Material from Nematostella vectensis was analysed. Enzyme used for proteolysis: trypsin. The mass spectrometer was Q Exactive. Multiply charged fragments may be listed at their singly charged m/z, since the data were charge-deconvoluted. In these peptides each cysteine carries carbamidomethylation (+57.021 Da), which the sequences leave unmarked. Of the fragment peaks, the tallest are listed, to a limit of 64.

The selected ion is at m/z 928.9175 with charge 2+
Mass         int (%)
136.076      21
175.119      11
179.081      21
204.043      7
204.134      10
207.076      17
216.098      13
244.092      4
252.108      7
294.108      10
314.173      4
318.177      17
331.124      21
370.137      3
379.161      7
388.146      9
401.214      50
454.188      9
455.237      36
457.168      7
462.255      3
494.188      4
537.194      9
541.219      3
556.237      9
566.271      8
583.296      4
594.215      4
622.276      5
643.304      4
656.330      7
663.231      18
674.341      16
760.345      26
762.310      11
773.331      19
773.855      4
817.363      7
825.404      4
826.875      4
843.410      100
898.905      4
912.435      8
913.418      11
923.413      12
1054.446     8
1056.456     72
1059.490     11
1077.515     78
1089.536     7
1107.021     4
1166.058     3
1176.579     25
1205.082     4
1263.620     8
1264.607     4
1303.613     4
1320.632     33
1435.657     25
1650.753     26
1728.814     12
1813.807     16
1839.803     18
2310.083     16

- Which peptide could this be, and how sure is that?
  - [Carbamyl]-YSQDGSVFSPYQHNGK 90%

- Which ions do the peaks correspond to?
  imm. Y 136.076; a(1) 179.081; y(2) 204.134; b(1) 207.076; int(SQ) 216.098; int(QD) 244.092; int(HN) 252.108; b(2) 294.108; y(3) 318.177; int(SQD) 331.124; int(SQDG) 388.146; y(4) 455.237; b(4) 537.194; y(5)-NH3 566.271; y(5) 583.296; b(5) 594.215; b(6)-H2O 663.231; b(7)-H2O 762.310; y(14)-NH3^2 773.855; y(15)-NH3^2 817.363; y(7) 843.410; y(8)-H2O 912.435; y(8)-NH3 913.418; y(9) 1077.515; y(10) 1176.579; y(11) 1263.620; y(12)-NH3 1303.613; y(12) 1320.632; y(13) 1435.657; y(15) 1650.753

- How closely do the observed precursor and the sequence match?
  By calculation the m/z is 928.9135, which means an error of +4.3 ppm.